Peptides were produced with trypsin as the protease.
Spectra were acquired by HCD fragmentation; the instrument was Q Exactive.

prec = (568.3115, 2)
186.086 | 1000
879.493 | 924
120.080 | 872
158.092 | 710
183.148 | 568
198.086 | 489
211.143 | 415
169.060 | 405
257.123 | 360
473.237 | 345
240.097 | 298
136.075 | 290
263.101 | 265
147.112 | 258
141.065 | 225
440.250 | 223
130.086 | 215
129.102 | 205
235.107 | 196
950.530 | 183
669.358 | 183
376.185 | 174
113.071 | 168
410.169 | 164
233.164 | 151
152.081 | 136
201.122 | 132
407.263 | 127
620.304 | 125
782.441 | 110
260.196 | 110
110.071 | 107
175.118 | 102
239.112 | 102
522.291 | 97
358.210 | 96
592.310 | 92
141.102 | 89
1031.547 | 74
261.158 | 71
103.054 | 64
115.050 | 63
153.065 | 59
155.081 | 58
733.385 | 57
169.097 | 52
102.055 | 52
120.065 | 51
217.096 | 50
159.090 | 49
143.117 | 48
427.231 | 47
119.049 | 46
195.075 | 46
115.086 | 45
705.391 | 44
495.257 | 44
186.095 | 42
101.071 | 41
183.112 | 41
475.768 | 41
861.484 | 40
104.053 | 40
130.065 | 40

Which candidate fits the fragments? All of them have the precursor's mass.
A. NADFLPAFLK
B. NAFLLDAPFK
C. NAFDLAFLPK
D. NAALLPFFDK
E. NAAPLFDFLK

Candidate E, NAAPLFDFLK. Looking at matched b and y ions, we get 6 for A, 4 for B, 4 for C, 7 for D and 12 for E.

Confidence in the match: 99%
Fragment ions:
- F immonium, 120.08
- y1-H2O, 129.10
- y1-NH3, 130.09
- internal AP-CO, 141.10
- y1, 147.11
- a2, 158.09
- b2-NH3, 169.06
- internal AP, 169.10
- internal PL-CO, 183.15
- b2, 186.09
- internal PL, 211.14
- internal LF-CO, 233.16
- internal FD-CO, 235.11
- b3-H2O, 239.11
- b3-NH3, 240.10
- b3, 257.12
- y2, 260.20
- internal LF, 261.16
- internal FD, 263.10
- internal PLF, 358.21
- internal LFD, 376.19
- y3, 407.26
- internal FDF, 410.17
- y7++, 440.25
- internal PLFD, 473.24
- y8++, 475.77
- y4, 522.29
- internal PLFDF, 620.30
- y5, 669.36
- internal PLFDFL, 733.39
- y6, 782.44
- y7-H2O, 861.48
- y7, 879.49
- y8, 950.53